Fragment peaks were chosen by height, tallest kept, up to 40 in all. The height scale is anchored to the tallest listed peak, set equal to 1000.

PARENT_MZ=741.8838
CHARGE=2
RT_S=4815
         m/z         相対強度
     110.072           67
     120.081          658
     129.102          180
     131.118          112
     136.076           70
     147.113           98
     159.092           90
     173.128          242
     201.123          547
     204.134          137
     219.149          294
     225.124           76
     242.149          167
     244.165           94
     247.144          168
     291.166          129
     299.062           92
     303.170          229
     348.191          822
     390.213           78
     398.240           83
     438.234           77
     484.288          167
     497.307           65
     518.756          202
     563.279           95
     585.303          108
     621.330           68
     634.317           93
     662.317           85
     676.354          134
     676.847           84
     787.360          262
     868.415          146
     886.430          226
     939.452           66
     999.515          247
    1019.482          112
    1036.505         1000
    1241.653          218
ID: SLFVPASFASNTNK (0.99)
Formula: C67H103N17O21
Matched intensity: 60%
Bond coverage: 8 of 13
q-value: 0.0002
Protein: Ammonium-dependent carbamoyl phosphate synthetase (A0A0F7SR08)
Neutral mass: 1481.753 Da
Stretches of unproven order: S1-L2, S7-F8, S10-N13
Annotated peaks: 147.113 is y1+, 563.279 is y5+, 634.317 is y6+, 868.415 is y8+, 939.452 is y9+, 1036.505 is y10+, 518.756 is y10++, 201.123 is b2+, 348.191 is b3+, 129.102 is y1-H2O+, 1019.482 is y10-NH3+, 173.128 is a2+, 219.149 is internal FV-CO, 247.144 is internal FV, 120.081 is Imm-F

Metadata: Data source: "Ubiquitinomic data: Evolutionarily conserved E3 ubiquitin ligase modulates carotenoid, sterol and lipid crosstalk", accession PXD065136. Organism of origin: Phaffia rhodozyma. Sample details: strain: CBS 6938; genotype: wild type; material: cells; time: 12 h culture; extract: K-ε-GG ubiquitin remnant peptide enrichment. Proteins were subjected to digestion with trypsin. Which instrument and fragmentation? Q Exactive HF-X and HCD.